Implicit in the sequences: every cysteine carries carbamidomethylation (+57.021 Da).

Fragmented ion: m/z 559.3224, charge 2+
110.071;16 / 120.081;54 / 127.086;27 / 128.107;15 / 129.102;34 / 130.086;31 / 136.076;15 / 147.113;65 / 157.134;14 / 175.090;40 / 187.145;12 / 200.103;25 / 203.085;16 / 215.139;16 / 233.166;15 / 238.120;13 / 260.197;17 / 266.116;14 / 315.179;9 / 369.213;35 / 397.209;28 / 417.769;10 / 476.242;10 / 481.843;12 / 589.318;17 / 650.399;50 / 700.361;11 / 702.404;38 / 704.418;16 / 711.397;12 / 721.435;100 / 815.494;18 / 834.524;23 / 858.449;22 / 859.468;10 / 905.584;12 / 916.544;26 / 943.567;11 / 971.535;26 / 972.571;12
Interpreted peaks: y1 147.113; y2 260.197; y5 650.399; y6 721.435; y7 834.524; y7^2+ 417.769; b4 397.209; b8 858.449; b9 971.535; y1-18 129.102; y1-17 130.086; b3-18 266.116; a4 369.213; int(ASR) 315.179; Imm-F 120.081
Peptide candidates:
1. (-17.03)-QTALASRFLK [0.99]
Modifications: cyclisation to pyroglutamate on the N-terminus
Monoisotopic mass: 1116.6291 Da
Matched intensity: 55%
Observed mass: 1116.630 Da
Order not fixed by the main ion series: Q1-A3, S6-F8

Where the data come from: The sample was taken from Homo sapiens. Digest: trypsin. Frag. method: HCD.